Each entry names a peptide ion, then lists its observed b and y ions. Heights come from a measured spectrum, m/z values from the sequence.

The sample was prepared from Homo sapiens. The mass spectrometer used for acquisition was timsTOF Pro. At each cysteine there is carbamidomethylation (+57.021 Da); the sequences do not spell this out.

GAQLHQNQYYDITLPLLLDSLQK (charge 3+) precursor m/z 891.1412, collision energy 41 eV
257.124 100 b3
275.171 56 y2
439.217 57 b8++
475.287 50 y4
507.267 30 b5
513.813 79 y9++
520.749 33 b9++
570.355 73 y10++
590.314 91 y5
602.281 82 b10++
635.326 78 b6
659.794 77 b11++
703.398 44 y6
716.336 40 b12++
749.369 70 b7
766.860 26 b13++
816.483 50 y7
823.402 83 b14++
877.427 38 b8
929.567 24 y8
1026.619 53 y9
1040.491 48 b9
1199.126 42 b21++
1203.554 28 b10
1240.751 25 y11

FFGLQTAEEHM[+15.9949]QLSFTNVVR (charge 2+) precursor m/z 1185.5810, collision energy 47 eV
352.166 45 b3
588.346 100 y5
593.308 52 b5
694.356 59 b6
735.415 77 y6
765.393 26 b7
822.447 88 y7
935.531 55 y8
1023.478 58 b9
1063.589 30 y9
1210.625 77 y10
1476.726 65 y12

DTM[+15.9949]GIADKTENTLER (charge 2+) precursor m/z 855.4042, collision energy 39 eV
304.162 53 y2
364.117 44 b3
421.139 76 b4
518.293 60 y4
534.223 53 b5
605.260 34 b6
632.336 30 y5
761.379 100 y6
848.382 86 b8
862.427 79 y7
949.430 53 b9
990.521 50 y8
1078.472 38 b10
1105.548 26 y9
1176.585 100 y10

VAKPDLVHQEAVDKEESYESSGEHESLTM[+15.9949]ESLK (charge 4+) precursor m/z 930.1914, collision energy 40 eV
299.208 94 b3
396.261 38 b4
476.271 22 y4
494.782 50 b9++
559.304 65 b10++
594.822 56 b11++
595.790 45 y10++
623.307 45 y5
624.372 61 b6
644.356 61 b12++
688.822 55 y12++
701.870 65 b13++
723.440 62 b7
724.355 69 y6
732.338 49 y13++
765.917 70 b14++
775.854 75 y14++
837.439 49 y7
840.375 52 y15++
860.499 10 b8
921.907 46 y16++
924.471 100 y8
938.476 41 b17++
965.423 54 y17++
1029.944 52 y18++
1084.529 24 b19++
1094.465 74 y19++
1117.600 33 b10
1158.513 22 y20++
1171.561 71 b21++
1216.026 37 y21++
1264.593 59 b23++
1265.561 69 y22++
1287.706 21 b12
1429.630 42 y25++
1498.159 42 y26++

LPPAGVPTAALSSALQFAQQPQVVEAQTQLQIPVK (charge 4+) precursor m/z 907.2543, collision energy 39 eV
246.181 27 y2
343.234 33 y3
456.318 28 y4
463.787 38 y8++
527.816 20 y9++
535.324 100 b6
563.335 19 y10++
584.377 19 y5
632.377 16 b7
697.461 27 y6
733.424 22 b8
790.954 17 y14++
804.461 4 b9
825.519 8 y7
839.480 77 y15++
875.499 4 b10
903.510 21 y16++
926.567 15 y8
967.539 9 y17++
988.583 26 b11
1003.057 4 y18++
1054.625 4 y9
1075.615 17 b12
1076.592 35 y19++
1125.663 10 y10
1140.621 25 y20++
1162.647 18 b13
1233.684 4 b14
1254.705 21 y11
1319.714 23 y24++
1346.768 15 b15
1474.826 10 b16
1580.901 12 y14
1677.953 4 y15

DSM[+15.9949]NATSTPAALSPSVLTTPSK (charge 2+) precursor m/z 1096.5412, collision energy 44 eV
331.198 28 y3
432.245 32 y4
533.293 65 y5
535.182 66 b5
636.229 100 b6
646.377 33 y6
723.261 67 b7
824.309 37 b8
929.530 15 y9
1016.562 37 y10
1063.436 72 b11
1129.646 40 y11
1176.520 55 b12
1263.552 80 b13

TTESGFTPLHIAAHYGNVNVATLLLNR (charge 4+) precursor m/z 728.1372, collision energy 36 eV
402.246 67 y3
515.330 62 y4
628.414 38 y5
724.315 42 b7
729.462 73 y6
800.499 27 y7
821.368 55 b8
899.431 14 b17++
899.567 40 y8
934.452 62 b9
948.966 81 b18++
988.545 38 y18++
1005.987 100 b19++
1093.613 47 y20++
1283.743 48 y12
1289.698 36 y24++